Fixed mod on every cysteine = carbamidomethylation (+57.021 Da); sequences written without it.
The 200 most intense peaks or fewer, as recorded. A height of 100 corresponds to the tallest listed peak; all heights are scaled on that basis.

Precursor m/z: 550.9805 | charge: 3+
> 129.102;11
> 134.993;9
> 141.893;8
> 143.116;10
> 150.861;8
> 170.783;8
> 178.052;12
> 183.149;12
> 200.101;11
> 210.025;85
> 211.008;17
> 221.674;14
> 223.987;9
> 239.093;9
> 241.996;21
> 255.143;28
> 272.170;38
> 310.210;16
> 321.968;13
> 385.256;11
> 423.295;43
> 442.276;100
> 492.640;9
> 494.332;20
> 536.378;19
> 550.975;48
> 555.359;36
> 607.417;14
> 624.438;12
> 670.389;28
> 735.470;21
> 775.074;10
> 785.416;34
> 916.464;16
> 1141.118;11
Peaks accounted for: a2 = 183.149 | int(AQ) = 200.101 | y2-NH3 = 255.143 | y2 = 272.170 | int(PLV) = 310.210 | y3 = 385.256 | b4 = 423.295 | y4 = 442.276 | int(PLVLA) = 494.332 | b5 = 536.378 | precursor^3 = 550.975 | y5 = 555.359 | b6 = 607.417 | y6 = 670.389 | b7 = 735.470 | y7 = 785.416 | y8 = 916.464
Likeliest peptide: IPLVLAQMDDLGIPR
Confidence: almost certain, 99%
Mods: none
Formula: C74H127N19O21S
Theoretical neutral mass: 1649.9175 Da
Matched intensity: 64%
Backbone bonds with an ion: 10 of 14
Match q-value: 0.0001
Neutral mass: 1649.920 Da
Order not shown by the fragments: I1-V4, P14-R15

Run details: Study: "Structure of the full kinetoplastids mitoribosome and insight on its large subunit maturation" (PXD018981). The study covers Leishmania tarentolae and Trypanosoma cruzi cruzi. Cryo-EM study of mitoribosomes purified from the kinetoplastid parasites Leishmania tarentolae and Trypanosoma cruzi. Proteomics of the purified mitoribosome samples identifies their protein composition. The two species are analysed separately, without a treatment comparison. Peptides were produced with trypsin as the protease. Analysis was carried out on Q Exactive.